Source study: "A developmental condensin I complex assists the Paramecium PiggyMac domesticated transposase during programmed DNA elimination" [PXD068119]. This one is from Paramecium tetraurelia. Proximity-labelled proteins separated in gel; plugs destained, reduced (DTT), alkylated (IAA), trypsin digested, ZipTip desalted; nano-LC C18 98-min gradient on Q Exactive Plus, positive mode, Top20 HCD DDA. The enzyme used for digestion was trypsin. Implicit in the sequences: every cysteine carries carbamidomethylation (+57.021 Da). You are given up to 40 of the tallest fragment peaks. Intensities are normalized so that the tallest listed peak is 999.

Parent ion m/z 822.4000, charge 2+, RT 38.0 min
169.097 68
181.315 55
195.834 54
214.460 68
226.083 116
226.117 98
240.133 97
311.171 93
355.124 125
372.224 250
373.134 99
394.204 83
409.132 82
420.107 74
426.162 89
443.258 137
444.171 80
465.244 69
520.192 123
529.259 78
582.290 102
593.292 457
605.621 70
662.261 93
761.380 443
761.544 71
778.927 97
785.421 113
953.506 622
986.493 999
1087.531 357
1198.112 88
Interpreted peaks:
986.493,y9
593.292,y5
761.380,y7
1087.531,y10
355.124,b3-H2O
226.083,b2-H2O
373.134,b3
226.117,internal-PQ
426.162,b4-H2O
394.204,internal-PQPA
444.171,b4
169.097,internal-PA
Potential peptides:
  ENEALTPQPAPYDAK (prob. 0.90)
Calculated mass: 1642.7839 Da; Precursor mass error: +1.0 ppm; Matched intensity: 55%